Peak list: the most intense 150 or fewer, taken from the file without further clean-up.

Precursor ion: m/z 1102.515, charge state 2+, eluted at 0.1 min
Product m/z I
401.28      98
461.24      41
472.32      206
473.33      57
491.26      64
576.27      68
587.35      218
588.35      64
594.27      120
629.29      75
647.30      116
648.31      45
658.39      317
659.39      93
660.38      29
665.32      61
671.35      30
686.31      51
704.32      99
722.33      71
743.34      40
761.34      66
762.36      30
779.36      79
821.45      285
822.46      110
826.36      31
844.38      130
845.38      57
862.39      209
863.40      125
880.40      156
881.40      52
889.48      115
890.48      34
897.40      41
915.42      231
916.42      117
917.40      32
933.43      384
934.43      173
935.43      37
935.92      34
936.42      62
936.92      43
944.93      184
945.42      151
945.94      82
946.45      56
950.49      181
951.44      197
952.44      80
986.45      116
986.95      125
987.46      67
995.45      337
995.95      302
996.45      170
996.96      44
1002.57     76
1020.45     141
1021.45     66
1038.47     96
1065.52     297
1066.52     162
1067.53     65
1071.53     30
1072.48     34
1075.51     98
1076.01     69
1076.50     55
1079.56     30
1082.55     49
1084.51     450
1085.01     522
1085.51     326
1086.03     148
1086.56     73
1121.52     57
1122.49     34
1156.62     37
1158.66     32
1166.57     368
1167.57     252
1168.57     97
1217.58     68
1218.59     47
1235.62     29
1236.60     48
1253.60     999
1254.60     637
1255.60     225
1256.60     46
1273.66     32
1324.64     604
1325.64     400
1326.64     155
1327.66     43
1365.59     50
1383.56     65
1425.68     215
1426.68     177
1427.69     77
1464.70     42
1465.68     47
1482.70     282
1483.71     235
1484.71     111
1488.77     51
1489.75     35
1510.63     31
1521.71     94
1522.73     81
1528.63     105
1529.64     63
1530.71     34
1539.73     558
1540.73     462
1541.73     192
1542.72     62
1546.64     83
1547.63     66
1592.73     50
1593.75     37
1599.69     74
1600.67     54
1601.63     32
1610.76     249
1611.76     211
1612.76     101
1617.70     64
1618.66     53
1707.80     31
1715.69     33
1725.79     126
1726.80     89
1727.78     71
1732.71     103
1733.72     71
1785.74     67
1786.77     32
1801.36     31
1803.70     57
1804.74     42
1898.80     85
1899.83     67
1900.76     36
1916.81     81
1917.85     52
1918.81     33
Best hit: TLTYDAGGTASTDEYADAIIR (0.99)
Mods: none; Molecular formula: C94H146N24O37; Theoretical neutral mass: 2203.0281 Da; Share of listed intensity explained: 75%; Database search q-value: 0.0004; Precursor neutral mass: 2203.015 Da; Residues the ladder does not order: T1-L2, I20-R21
Explained peaks:
ion	m/z
y3	401.28
b4-H2O	461.24
y4	472.32
y4 isotope	473.33
b5-H2O	576.27
y5	587.35
y5 isotope	588.35
b5	594.27
b6-H2O	647.30
y6	658.39
y6 isotope	659.39
b6	665.32
b7-H2O	704.32
b7	722.33
b8-H2O	761.34
b8	779.36
y7	821.45
y7 isotope	822.46
b9-H2O	862.39
b9-H2O isotope	863.40
b9	880.40
b9 isotope	881.40
b10-H2O	933.43
b10-H2O isotope	934.43
b10-H2O 2nd isotope	935.43
y18-H2O++	935.92
y18-NH3++	936.42
y18-NH3++ isotope	936.92
y18++	944.93
y18++ isotope	945.42
y8	950.49
b10	951.44
b10 isotope	952.44
y19-H2O++	986.45
y19++	995.45
y19++ isotope	995.95
y19++ 2nd isotope	996.45
y19++ 3rd isotope	996.96
b11-H2O	1020.45
b11-H2O isotope	1021.45
b11	1038.47
y9	1065.52
y9 isotope	1066.52
y9 2nd isotope	1067.53
b12-H2O	1121.52
y10	1166.57
y10 isotope	1167.57
y10 2nd isotope	1168.57
y11	1253.60
y11 isotope	1254.60
y11 2nd isotope	1255.60
y11 3rd isotope	1256.60
y12	1324.64
y12 isotope	1325.64
y12 2nd isotope	1326.64
b14-H2O	1365.59
y13	1425.68
y13 isotope	1426.68
y13 2nd isotope	1427.69
y14-H2O	1464.70
y14-NH3	1465.68
y14	1482.70
y14 isotope	1483.71
y14 2nd isotope	1484.71
y15-H2O	1521.71
b15-H2O	1528.63
b15-H2O isotope	1529.64
y15	1539.73
y15 isotope	1540.73
y15 2nd isotope	1541.73
y15 3rd isotope	1542.72
b15	1546.64
b15 isotope	1547.63
y16-H2O	1592.73
y16-H2O isotope	1593.75
b16-H2O	1599.69
y16	1610.76
y16 isotope	1611.76
y16 2nd isotope	1612.76
b16	1617.70
y17	1725.79
y17 isotope	1726.80
b17	1732.71
b17 isotope	1733.72
b18-H2O	1785.74
b19	1916.81

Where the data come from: Enzymatic digestion was performed using trypsin. MS/MS on LTQ Orbitrap Velos, fragmentation by CID.